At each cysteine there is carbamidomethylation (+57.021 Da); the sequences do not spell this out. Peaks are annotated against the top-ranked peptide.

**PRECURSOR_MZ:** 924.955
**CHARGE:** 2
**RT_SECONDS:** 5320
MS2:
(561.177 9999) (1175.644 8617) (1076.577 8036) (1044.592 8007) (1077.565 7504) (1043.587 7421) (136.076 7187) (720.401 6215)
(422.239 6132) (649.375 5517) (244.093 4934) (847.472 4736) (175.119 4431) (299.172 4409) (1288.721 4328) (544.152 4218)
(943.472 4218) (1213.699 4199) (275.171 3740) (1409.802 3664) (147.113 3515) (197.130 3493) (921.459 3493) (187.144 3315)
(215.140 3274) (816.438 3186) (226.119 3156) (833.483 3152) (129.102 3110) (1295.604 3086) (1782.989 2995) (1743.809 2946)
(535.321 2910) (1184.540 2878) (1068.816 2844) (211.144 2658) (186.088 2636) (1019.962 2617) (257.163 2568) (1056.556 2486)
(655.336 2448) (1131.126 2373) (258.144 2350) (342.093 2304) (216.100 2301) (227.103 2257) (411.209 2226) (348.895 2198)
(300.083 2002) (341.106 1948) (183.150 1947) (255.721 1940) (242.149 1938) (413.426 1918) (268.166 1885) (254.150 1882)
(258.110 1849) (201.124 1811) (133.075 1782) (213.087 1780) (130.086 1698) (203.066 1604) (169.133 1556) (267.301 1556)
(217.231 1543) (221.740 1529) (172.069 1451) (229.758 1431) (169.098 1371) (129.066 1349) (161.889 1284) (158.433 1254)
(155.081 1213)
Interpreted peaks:
147.113	y1 +K
275.171	y2 +Q
422.239	y3 +F
535.321	y4 +L
649.375	y5 +N
720.401	y6 +A
833.483	y7 +I
1076.577	y9 +DQ
1175.644	y10 +V
1288.721	y11 +L
203.066	b2 +DS
561.177	b5 +DNE
129.102	y1-H2O
130.086	y1-NH3
258.144	y2-NH3
300.083	b3-H2O
544.152	b5-NH3
299.172	int IAN
Peptide call: DSDNELVDQIANLFQK (0.99)
Modifications: none | Molecular formula: C79H125N21O30 | Cleavages seen: 11 of 15 | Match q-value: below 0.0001

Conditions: Cleaved with trypsin. The fragmentation method was HCD.